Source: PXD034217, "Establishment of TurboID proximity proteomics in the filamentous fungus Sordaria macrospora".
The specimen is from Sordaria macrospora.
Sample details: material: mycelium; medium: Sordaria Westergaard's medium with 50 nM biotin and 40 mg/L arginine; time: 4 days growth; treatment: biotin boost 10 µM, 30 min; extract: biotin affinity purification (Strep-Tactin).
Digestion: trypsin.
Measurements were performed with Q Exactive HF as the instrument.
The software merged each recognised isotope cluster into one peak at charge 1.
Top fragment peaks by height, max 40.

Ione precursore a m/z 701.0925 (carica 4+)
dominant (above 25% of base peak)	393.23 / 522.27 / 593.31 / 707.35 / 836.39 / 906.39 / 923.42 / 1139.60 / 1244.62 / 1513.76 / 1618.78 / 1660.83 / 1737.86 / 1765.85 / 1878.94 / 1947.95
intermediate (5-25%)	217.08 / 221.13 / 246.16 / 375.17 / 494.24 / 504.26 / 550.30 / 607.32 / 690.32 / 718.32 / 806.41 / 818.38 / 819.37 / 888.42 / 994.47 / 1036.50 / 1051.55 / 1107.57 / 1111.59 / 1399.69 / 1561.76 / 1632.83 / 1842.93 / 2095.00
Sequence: IAVEHGAQM(cam)IHPGYGFLSENAEFAR
Confidence in the match: 45%
Close rivals: IAVEHGAQMIH(cam)PGYGFLSENAEFAR (15%); IAVEH(cam)GAQMIHPGYGFLSENAEFAR (10%)
Too few site-determining ions to place the modification firmly.
Measured neutral mass: 2800.341 Da
Peak labels (best match):
internal-SE 217.08
y2 246.16
internal-PGYG 375.17
y3 393.23
y4-H2O 504.26
y4 522.27
b5 550.30
y5 593.31
b6 607.32
y6-NH3 690.32
y6 707.35
y7-H2O 818.38
y7-NH3 819.37
y7 836.39
y8-NH3 906.39
y8 923.42
b9 994.47
b10 1107.57
b11 1244.62
b14 1561.76
b15 1618.78
a16 1737.86
b16 1765.85
b17 1878.94
b18-H2O 1947.95
b19 2095.00